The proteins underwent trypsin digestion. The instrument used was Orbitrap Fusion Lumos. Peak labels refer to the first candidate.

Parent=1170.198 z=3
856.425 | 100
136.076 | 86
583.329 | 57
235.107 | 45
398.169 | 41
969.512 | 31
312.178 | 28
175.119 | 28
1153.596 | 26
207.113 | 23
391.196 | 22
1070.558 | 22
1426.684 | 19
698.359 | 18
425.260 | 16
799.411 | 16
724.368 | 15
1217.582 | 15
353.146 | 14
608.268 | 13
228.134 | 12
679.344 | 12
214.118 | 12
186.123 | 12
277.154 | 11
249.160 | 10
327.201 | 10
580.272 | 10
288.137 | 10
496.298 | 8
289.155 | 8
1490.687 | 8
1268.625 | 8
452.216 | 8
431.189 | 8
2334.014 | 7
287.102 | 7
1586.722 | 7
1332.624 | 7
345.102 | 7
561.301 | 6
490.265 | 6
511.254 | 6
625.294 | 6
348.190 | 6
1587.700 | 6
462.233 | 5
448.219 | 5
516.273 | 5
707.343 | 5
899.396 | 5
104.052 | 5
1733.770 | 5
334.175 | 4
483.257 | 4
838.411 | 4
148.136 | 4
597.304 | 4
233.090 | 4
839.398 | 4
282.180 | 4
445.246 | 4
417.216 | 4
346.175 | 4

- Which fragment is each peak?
  856.425 [y8], 136.076 [immonium Y], 583.329 [y5], 235.107 [b2], 398.169 [b3], 969.512 [y9], 312.178 [y2], 175.119 [y1], 1153.596 [y11-CH4SO], 207.113 [a2], 391.196 [y7-H2O(2+)], 1070.558 [y10], 1426.684 [y14-CH4SO], 698.359 [y6], 425.260 [y3], 799.411 [y7], 724.368 [b6], 1217.582 [y11], 608.268 [b5-NH3], 228.134 [internal LN], 214.118 [internal NV], 186.123 [internal NV-CO], 277.154 [internal YL], 249.160 [internal YL-CO], 327.201 [internal LNV], 288.137 [internal VGM], 496.298 [y4], 1490.687 [y14], 1268.625 [y12-CH4SO], 1586.722 [y15-CH4SO], 1332.624 [y12], 345.102 [internal DND], 490.265 [internal YLNV], 511.254 [b4], 625.294 [b5], 348.190 [internal AYL], 462.233 [internal AYLN], 707.343 [b6-NH3], 899.396 [y16(2+)], 104.052 [immonium M], 483.257 [a4], 838.411 [y8-H2O], 597.304 [a5], 839.398 [y8-NH3]

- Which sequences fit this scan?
  YAYLNVVGMVGSIDNDFC[Carbamidomethyl]GTDM[Oxidation]TIGTDSALHR
Probability correct: 99%
Next best: -

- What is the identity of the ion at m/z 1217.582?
  The ion at m/z 1217.582 is y11, corresponding to the last 11 residues (MTIGTDSALHR), charge 1+.